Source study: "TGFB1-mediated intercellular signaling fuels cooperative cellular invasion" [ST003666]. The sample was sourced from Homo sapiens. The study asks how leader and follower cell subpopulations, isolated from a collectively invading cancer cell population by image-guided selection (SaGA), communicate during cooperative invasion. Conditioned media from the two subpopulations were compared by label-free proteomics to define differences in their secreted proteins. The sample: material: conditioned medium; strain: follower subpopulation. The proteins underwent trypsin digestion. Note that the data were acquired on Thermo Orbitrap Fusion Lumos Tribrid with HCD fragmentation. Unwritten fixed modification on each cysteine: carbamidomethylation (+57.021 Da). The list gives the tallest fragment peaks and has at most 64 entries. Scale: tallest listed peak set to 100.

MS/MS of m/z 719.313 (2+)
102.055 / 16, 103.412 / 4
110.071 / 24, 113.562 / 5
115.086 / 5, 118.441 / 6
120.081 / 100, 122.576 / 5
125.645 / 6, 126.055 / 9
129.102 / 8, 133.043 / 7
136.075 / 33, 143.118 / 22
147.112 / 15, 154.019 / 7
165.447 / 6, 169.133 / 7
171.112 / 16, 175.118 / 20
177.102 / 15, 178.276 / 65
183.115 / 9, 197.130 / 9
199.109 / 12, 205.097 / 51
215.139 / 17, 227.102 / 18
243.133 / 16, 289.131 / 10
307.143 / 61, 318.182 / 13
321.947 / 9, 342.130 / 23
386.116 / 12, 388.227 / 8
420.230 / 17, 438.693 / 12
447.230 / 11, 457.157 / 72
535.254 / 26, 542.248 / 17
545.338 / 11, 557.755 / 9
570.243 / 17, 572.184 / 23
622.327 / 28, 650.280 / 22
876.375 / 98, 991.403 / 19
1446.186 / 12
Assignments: 147.112 [y1 +K]; 307.143 [y2 +C]; 420.230 [y3 +I]; 535.254 [y4 +D]; 650.280 [y5 +D]; 876.375 [y7 +PE]; 438.693 [y7(2+)]; 991.403 [y8 +D]; 205.097 [b2 +FG]; 318.182 [b3 +L]; 447.230 [b4 +E]; 129.102 [y1-18]; 289.131 [y2-18]; 177.102 [a2]; 143.118 [internal-GL-28]; 171.112 [internal-GL]; 199.109 [internal-PE-28]; 215.139 [internal-LE-28]; 227.102 [internal-PE]; 243.133 [internal-LE]; 342.130 [internal-EDP]; 457.157 [internal-DPED]; 570.243 [internal-PEDDI]; 102.055 [immonium E]; 120.081 [immonium F]; 133.043 [immonium C(cam)]
Candidate sequences: {"FGLEDPEDDICK": "99%"}
Modifications: only the fixed ones
Calculated monoisotopic mass: 1436.6130 Da
Matched intensity: 67%
Cleavages seen: 9 of 11
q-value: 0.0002
Source protein: Platelet-derived growth factor C (PDGFC, Q9NRA1)
Residues whose order the peaks leave open: F1-G2, P6-E7